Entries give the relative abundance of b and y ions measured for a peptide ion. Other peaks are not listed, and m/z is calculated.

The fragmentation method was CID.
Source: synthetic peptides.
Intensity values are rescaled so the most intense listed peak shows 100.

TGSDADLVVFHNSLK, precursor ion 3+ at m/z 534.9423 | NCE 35
159.076=4 <b2>
246.108=1 <b3>
361.135=2 <b4>
373.203=4 <y6++>
422.737=10 <y7++>
461.272=3 <y4>
472.272=4 <y8++>
528.814=62 <y9++>
547.199=1 <b6>
586.327=9 <y10++>
598.331=5 <y5>
621.846=21 <y11++>
660.284=2 <b7>
679.359=24 <y12++>
722.875=100 <y13++>
745.399=9 <y6>
751.386=35 <y14++>
759.352=3 <b8>
844.468=6 <y7>
858.420=1 <b9>

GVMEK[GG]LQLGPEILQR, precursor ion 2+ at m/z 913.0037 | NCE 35
303.178=3 <y2>
416.262=13 <y3>
417.180=3 <b4>
529.346=8 <y4>
658.388=2 <y5>
659.318=9 <b5>
704.917=7 <y11++>
755.441=31 <y6>
769.438=3 <y12++>
772.402=20 <b6>
812.462=100 <y7>
834.959=13 <y13++>
884.493=4 <y14++>
900.461=10 <b7>
925.547=32 <y8>
1013.545=46 <b8>
1053.605=28 <y9>
1070.566=15 <b9>
1166.689=18 <y10>
1167.619=11 <b10>
1296.662=3 <b11>
1408.827=2 <y11>
1409.746=12 <b12>
1522.830=4 <b13>
1650.888=6 <b14>

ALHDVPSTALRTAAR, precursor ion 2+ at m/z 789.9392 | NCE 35
322.187=2 <b3>
418.241=2 <y4>
437.214=11 <b4>
522.301=5 <y10++>
536.283=15 <b5>
571.836=100 <y11++>
574.342=1 <y5>
581.322=3 <b11++>
629.349=8 <y12++>
667.365=2 <b13++>
697.879=8 <y13++>
702.883=2 <b14++>
720.367=1 <b7>
754.421=4 <y14++>
758.463=18 <y7>
1043.596=9 <y10>
1142.664=6 <y11>
1161.637=2 <b11>
1404.759=4 <b14>

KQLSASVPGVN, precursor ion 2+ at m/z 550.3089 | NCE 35
370.245=3 <b3>
386.203=100 <y4>
457.277=2 <b4>
484.282=21 <b10++>
485.272=3 <y5>
528.314=15 <b5>
572.304=1 <y6>
615.346=4 <b6>
714.414=94 <b7>
730.373=2 <y8>
843.457=1 <y9>
868.489=2 <b9>
967.557=16 <b10>
971.516=2 <y10>